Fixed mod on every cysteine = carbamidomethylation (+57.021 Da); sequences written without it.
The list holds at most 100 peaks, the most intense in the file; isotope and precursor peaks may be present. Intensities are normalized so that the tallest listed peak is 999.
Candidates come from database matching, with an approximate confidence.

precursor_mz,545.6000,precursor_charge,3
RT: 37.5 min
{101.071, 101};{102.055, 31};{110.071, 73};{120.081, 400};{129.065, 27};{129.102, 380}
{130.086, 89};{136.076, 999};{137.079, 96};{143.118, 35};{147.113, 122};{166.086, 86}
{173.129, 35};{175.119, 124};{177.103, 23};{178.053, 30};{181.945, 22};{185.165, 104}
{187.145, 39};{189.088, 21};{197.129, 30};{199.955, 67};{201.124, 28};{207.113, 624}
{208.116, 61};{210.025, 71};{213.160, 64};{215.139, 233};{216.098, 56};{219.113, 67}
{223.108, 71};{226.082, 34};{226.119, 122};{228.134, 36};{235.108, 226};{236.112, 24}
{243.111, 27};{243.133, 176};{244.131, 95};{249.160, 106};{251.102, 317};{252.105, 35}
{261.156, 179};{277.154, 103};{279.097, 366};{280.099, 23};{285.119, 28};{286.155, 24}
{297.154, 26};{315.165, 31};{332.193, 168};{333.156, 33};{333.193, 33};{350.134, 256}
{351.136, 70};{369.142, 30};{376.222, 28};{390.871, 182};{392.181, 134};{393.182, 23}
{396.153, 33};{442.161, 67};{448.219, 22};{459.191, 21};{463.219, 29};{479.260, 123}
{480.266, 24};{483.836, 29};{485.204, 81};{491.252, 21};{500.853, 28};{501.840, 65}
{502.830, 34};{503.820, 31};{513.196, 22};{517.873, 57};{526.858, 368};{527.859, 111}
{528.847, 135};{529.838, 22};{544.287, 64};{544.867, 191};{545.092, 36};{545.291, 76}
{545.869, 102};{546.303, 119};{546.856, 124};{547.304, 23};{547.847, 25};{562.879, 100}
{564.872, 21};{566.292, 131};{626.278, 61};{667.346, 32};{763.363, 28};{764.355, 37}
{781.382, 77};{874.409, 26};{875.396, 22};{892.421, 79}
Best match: AYDYLVQNTSFANK at M+1 - fairly high
Elemental formula: C74H108N18O24
Taxon: Homo sapiens
Peak labels: 101.07 (imm Q), 120.08 (imm F), 129.10 (y1-H2O), 130.09 (y1-NH3), 136.08 (imm Y), 137.08 (imm Y 13C), 147.11 (y1), 185.17 (internal LV-CO), 189.09 (internal TS), 207.11 (a2), 208.12 (a2 13C), 213.16 (internal LV), 216.10 (internal NT), 219.11 (internal FA), 228.13 (internal VQ), 235.11 (b2), 236.11 (b2 13C), 244.13 (y2-NH3), 249.16 (internal YL-CO), 251.10 (internal YD-CO), 252.11 (internal YD-CO 13C), 261.16 (y2), 277.15 (internal YL), 279.10 (internal YD), 280.10 (internal YD 13C), 315.17 (y3-NH3), 332.19 (y3), 333.16 (internal FAN), 333.19 (y3 13C), 350.13 (b3), 351.14 (b3 13C), 376.22 (internal YLV), 392.18 (internal DYL), 393.18 (internal DYL 13C), 442.16 (internal YDY), 479.26 (y4), 480.27 (y4 13C), 485.20 (a4), 491.25 (internal DYLV), 513.20 (b4), 566.29 (y5), 626.28 (b5), 667.35 (y6), 763.36 (y7-H2O), 764.36 (y7-NH3), 781.38 (y7), 892.42 (y8-NH3)

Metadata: Organism: Homo sapiens. Experimental condition: material: ejaculated spermatozoa. Protein cleavage by trypsin. The data were collected using HCD fragmentation.